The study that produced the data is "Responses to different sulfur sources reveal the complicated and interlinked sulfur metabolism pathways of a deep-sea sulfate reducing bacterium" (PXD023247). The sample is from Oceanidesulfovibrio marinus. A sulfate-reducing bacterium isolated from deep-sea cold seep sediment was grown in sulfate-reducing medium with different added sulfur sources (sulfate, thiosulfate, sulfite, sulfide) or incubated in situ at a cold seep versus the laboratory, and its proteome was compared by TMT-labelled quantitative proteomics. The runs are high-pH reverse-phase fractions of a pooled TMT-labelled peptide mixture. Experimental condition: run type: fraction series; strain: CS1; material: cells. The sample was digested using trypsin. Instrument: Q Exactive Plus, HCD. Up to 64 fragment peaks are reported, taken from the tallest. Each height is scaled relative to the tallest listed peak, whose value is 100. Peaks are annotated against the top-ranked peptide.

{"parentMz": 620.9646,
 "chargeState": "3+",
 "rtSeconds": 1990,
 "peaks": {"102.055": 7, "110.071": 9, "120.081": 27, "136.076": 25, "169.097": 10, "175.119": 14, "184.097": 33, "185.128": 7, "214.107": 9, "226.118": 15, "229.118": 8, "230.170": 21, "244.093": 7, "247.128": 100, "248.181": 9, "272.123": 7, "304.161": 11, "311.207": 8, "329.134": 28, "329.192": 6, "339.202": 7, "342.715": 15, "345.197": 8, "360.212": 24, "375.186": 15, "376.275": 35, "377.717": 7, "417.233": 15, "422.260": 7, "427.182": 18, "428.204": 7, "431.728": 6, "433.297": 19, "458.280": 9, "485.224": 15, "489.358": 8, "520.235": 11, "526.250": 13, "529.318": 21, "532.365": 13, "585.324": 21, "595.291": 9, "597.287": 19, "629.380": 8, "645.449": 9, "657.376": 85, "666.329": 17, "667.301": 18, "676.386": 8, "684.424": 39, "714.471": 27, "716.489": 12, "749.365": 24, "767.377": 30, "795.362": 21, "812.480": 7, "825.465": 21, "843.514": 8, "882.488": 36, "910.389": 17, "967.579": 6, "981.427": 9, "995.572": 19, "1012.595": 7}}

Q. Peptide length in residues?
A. Residues: 15.

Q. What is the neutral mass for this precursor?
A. 1859.872 Da, where the mass equals 3 times (m/z − 1.00728).

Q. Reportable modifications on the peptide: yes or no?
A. Yes. On the peptide: a TMT 6/10/11-plex tag on the N-terminus.

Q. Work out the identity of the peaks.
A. 175.119 y1 +R; 304.161 y2 +E; 520.235 y4 +SE; 667.301 y5 +F; 795.362 y7 +GA; 910.389 y8 +D; 981.427 y9 +A; 345.197 b1 +(tmt)-D; 595.291 b3 +YS; 666.329 b4 +A; 767.377 b5 +T; 749.365 b5-H2O; 244.093 int. ADG; 102.055 imm E; 120.081 imm F; 136.076 imm Y; 230.170 tag ion

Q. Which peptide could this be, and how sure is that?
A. (tmt)-DYSATLADGAFSEER (secure)

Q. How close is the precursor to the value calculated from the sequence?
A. The error is -1.1 ppm, given a calculated m/z of 620.9653.

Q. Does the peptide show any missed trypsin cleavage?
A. No missed cleavages.

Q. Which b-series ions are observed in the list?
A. b1, b3, b4 and b5.

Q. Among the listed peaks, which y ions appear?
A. y1, y2, y4, y5, y7, y8 and y9.